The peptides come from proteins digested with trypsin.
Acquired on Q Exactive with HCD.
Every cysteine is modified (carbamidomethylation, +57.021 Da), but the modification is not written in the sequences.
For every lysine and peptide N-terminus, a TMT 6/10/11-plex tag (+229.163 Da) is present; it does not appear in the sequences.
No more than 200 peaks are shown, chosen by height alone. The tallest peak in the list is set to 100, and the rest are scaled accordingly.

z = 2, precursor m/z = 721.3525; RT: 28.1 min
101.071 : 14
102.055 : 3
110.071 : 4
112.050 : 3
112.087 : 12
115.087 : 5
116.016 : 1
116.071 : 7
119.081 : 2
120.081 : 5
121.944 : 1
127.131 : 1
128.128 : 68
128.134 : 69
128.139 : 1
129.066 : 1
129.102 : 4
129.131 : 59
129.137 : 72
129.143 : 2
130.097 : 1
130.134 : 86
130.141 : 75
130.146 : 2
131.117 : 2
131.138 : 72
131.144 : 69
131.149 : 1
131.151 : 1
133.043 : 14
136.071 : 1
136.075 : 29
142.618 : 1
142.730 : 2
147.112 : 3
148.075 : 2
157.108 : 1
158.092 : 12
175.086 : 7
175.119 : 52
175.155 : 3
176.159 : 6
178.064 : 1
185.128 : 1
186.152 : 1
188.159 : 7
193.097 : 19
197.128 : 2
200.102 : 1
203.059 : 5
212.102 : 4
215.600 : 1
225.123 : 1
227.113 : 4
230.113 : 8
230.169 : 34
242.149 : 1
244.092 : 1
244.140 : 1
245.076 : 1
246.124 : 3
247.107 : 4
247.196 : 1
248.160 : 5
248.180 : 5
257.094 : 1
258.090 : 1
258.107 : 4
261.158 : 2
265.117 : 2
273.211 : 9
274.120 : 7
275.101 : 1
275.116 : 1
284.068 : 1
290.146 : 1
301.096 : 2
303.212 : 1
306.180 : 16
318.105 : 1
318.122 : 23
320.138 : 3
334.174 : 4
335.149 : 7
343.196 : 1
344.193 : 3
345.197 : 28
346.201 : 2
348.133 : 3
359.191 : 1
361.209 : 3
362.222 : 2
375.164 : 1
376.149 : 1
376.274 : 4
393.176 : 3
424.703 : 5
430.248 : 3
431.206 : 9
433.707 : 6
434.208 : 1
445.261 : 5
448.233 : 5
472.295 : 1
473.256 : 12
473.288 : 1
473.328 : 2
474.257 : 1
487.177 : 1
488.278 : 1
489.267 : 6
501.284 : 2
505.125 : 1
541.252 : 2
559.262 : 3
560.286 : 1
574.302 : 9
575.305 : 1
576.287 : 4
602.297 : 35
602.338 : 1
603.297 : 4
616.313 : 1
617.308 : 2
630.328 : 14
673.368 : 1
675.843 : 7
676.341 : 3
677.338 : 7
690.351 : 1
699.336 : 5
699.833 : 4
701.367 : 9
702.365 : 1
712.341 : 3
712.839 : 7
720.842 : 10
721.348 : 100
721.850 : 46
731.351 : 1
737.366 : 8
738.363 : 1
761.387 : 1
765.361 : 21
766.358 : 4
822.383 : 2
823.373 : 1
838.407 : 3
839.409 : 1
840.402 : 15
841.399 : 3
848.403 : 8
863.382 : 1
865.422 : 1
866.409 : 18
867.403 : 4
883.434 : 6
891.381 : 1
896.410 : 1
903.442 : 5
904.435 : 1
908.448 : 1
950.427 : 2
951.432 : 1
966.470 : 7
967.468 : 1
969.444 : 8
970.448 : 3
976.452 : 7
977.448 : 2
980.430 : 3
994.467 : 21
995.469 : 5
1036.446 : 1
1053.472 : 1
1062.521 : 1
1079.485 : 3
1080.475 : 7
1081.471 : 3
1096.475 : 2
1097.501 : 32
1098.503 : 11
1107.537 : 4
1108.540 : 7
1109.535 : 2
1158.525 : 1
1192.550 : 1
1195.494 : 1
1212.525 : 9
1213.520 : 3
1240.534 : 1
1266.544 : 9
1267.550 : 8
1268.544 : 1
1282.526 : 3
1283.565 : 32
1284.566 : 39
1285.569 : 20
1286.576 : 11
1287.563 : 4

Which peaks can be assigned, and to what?
175.119 -> y1, 335.149 -> y2, 448.233 -> y3, 576.287 -> y4, 677.338 -> y5, 840.402 -> y6, 969.444 -> y7, 1097.501 -> y8, 345.197 -> b1, 473.256 -> b2, 602.297 -> b3, 765.361 -> b4, 866.409 -> b5, 994.467 -> b6, 157.108 -> y1-H2O, 158.092 -> y1-NH3, 318.122 -> y2-NH3, 431.206 -> y3-NH3, 559.262 -> y4-NH3, 823.373 -> y6-NH3, 1079.485 -> y8-H2O, 1080.475 -> y8-NH3, 848.403 -> b5-H2O, 976.452 -> b6-H2O, 445.261 -> a2, 574.302 -> a3, 737.366 -> a4, 966.470 -> a6, 712.341 -> p-H2O²⁺, 712.839 -> p-NH3²⁺, 721.348 -> p²⁺, 212.102 -> int. TQ-H2O, 230.113 -> int. TQ, 242.149 -> int. QL, 247.107 -> int. YT-H2O, 258.107 -> int. QE, 265.117 -> int. YT, 274.120 -> int. LC, 343.196 -> int. TQL, 375.164 -> int. YTQ-H2O, 393.176 -> int. YTQ, 101.071 -> Imm-Q, 102.055 -> Imm-E, 112.087 -> Imm-R-NH3, 133.043 -> Imm-C(cam), 136.075 -> Imm-Y, 230.169 -> tag ion, 127.131 -> reporter ion, 128.128 -> reporter ion, 128.134 -> reporter ion, 128.139 -> reporter ion, 129.131 -> reporter ion, 129.137 -> reporter ion, 129.143 -> reporter ion, 130.134 -> reporter ion, 130.141 -> reporter ion, 130.146 -> reporter ion, 131.138 -> reporter ion, 131.144 -> reporter ion, 131.149 -> reporter ion, 131.151 -> reporter ion, 346.201 -> b1 isotope, 474.257 -> b2 isotope, 575.305 -> a3 isotope, 603.297 -> b3 isotope, 721.850 -> p²⁺ isotope, 738.363 -> a4 isotope, 766.358 -> b4 isotope, 841.399 -> y6 isotope, 967.468 -> a6 isotope, 970.448 -> y7 isotope, 977.448 -> b6-H2O isotope, 995.469 -> b6 isotope, 1081.471 -> y8-NH3 isotope, 1098.503 -> y8 isotope

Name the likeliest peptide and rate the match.
1. DQEYTQLCR [99%]